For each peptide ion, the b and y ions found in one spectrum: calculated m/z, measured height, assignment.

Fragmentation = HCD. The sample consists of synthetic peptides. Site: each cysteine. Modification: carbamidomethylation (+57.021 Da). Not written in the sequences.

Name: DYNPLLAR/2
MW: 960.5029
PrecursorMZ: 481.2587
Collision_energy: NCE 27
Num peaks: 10
175.12 3 y1
246.16 6 y2
279.10 21 b2
285.19 17 y5^2
342.21 7 y6^2
359.24 8 y3
393.14 6 b3
472.32 7 y4
569.38 100 y5
683.42 41 y6

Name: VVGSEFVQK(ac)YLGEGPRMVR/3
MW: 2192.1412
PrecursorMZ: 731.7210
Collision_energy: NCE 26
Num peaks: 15
175.12 4 y1
199.14 12 b2
256.17 2 b3
343.20 1 b4
451.24 3 y8^2
589.31 3 y10^2
619.31 1 b6
674.36 7 y11^2
738.39 18 y12^2
787.93 13 y13^2
861.46 16 y14^2
925.98 9 y15^2
969.50 7 y16^2
998.01 100 y17^2
1047.54 10 y18^2

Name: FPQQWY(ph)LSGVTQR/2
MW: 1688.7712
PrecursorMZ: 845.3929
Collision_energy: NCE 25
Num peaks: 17
175.12 14 y1
245.13 4 b2
373.19 16 b3
404.23 30 y3
501.25 25 b4
560.32 23 y5
595.27 4 y9^2
647.35 25 y6
659.30 6 y10^2
687.32 5 b5
723.33 21 y11^2
760.43 22 y7
771.86 100 y12^2
1003.46 37 y8
1043.44 7 b7
1189.54 57 y9
1286.56 14 b10